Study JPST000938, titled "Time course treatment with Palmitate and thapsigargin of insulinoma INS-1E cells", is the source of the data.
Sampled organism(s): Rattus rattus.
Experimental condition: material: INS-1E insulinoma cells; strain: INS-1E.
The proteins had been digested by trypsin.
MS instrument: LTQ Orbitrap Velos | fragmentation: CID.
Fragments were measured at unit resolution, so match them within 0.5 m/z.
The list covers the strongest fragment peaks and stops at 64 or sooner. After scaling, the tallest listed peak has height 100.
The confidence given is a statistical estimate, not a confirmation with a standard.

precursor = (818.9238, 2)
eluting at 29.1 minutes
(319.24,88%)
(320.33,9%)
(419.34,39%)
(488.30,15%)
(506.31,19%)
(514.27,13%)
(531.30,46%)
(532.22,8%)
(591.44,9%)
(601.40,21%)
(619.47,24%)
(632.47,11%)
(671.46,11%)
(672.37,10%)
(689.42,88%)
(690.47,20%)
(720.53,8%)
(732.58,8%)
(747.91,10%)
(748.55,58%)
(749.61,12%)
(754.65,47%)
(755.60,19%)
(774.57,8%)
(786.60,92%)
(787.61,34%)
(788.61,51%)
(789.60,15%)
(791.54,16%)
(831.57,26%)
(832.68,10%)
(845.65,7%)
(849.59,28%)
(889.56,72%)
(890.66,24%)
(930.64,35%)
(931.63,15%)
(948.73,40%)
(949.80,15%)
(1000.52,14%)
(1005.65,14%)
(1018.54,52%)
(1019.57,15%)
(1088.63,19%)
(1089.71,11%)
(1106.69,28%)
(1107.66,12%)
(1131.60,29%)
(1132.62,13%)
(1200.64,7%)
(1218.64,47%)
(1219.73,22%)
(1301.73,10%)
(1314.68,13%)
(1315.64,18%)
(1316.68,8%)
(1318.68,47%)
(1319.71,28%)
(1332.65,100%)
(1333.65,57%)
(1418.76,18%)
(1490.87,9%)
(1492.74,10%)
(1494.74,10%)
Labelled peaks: y3+ +SGR 319.24; y5+ +PD 531.30; y6+ +T 632.47; y7+ +G 689.42; y8+ +V 788.61; y9+ +T 889.56; y10+ +E 1018.54; y11+ +L 1131.60; y12+ +S 1218.64; b1+ +[iTRAQ8plex]-N 419.34; b2+ +S 506.31; b3+ +L 619.47; b4+ +E 748.55; b5+ +T 849.59; b6+ +V 948.73; b7+ +G 1005.65; b8+ +T 1106.69; b10+ +PD 1318.68; y5-NH3+ 514.27; y10-H2O+ 1000.52; y12-H2O+ 1200.64; b2-H2O+ 488.30; b3-H2O+ 601.40; b5-H2O+ 831.57; b6-H2O+ 930.64; b8-H2O+ 1088.63; b10-NH3+ 1301.73; a3+ 591.44; a4+ 720.53; y5+ isotope 532.22; y7+ isotope 690.47; b4+ isotope 749.61; y8+ isotope 789.60; b5-H2O+ isotope 832.68; y9+ isotope 890.66; b6+ isotope 949.80; y10+ isotope 1019.57; b8-H2O+ isotope 1089.71; b8+ isotope 1107.66; y11+ isotope 1132.62; y12+ isotope 1219.73; b10+ isotope 1319.71
Best match: [iTRAQ8plex]-NSLETVGTPDSGR
Confidence: 0.99
Formula: C60[13C]7H113N20[15N]O26; Monoisotopic mass: 1635.8371 Da; Mass error: -2.5 ppm; Cleavages seen: 9 of 12; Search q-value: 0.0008; Protein: Synaptotagmin-7 (Syt7, Q62747); Measured neutral mass: 1635.833 Da; Residues whose order the peaks leave open: P9-D10, S11-R13